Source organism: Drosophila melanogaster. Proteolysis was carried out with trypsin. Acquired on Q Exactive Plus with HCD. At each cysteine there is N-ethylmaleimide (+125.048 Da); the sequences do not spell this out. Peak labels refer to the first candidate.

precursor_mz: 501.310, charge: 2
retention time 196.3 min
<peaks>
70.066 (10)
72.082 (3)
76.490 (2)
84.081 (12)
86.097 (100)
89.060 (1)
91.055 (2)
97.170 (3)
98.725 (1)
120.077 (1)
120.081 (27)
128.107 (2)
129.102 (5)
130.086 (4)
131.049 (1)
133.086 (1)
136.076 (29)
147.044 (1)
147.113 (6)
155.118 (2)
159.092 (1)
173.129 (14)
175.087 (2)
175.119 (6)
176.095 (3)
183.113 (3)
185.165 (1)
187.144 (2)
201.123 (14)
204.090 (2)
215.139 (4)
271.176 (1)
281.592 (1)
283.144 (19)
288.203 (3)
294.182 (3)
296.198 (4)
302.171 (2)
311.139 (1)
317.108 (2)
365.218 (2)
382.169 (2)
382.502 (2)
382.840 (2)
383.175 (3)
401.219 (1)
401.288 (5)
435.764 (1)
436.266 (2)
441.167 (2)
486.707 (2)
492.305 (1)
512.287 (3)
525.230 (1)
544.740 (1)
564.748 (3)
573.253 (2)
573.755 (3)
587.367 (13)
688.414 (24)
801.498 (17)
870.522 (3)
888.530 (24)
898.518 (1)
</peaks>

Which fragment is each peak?
175.119 = y1 +R, 288.203 = y2 +I, 401.288 = y3 +L, 587.367 = y4 +W, 688.414 = y5 +T, 801.498 = y6 +L, 888.530 = y7 +S, 201.123 = b2 +IS, 271.176 = y2-NH3, 870.522 = y7-H2O, 435.764 = y7-H2O^2, 183.113 = b2-H2O, 296.198 = b3-H2O, 173.129 = a2, 492.305 = p-H2O^2, 187.144 = internal-LT-CO, 215.139 = internal-LT, 302.171 = internal-SLT, 401.219 = internal-LTW, 86.097 = L/I immonium, 159.092 = W immonium

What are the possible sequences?
1. ISLTWLIR	very strong

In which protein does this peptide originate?
Uncharacterized protein (Dmel\CG4554, Q9W246), residues 2563 to 2570 (not unique: other genes encoding it, 1).

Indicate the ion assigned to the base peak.
The signal at m/z 86.097 is annotated L/I immonium: the immonium ion of leucine or isoleucine.

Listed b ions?
b2.